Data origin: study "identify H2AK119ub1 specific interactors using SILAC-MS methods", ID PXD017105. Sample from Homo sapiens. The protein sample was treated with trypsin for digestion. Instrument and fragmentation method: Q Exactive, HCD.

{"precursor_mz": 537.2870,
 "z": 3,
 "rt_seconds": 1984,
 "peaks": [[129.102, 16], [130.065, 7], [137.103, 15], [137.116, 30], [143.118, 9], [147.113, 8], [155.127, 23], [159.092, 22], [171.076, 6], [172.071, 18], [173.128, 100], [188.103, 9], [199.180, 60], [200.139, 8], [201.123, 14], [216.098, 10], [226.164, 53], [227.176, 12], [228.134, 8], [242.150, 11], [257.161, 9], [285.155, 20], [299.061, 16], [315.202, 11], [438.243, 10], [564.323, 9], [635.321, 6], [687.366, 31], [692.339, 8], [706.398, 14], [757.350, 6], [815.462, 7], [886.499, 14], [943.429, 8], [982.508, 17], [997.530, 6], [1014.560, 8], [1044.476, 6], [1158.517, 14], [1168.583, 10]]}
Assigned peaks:
  155.127 y1
  226.164 y2
  438.243 y4
  982.508 y8
  1168.583 y9
  635.321 y10++
  692.339 y11++
  227.176 b2
  137.116 y1-H2O
  199.180 a2
  159.092 imm(W)
Possible sequences:
1) LLNTWTNR(+10.01)YPDAK(+8.01) | 0.99
Chemical formula: C60[13C]12H110N14[15N]6O21 | Theoretical neutral mass: 1608.8379 Da | Precursor error: +0.8 ppm | Bonds covered: 7 of 12 | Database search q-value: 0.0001 | From protein: DNA-dependent protein kinase catalytic subunit (PRKDC, P78527) | Protein's organism: Homo sapiens | Order taken from the database: T6-Y9, P10-D11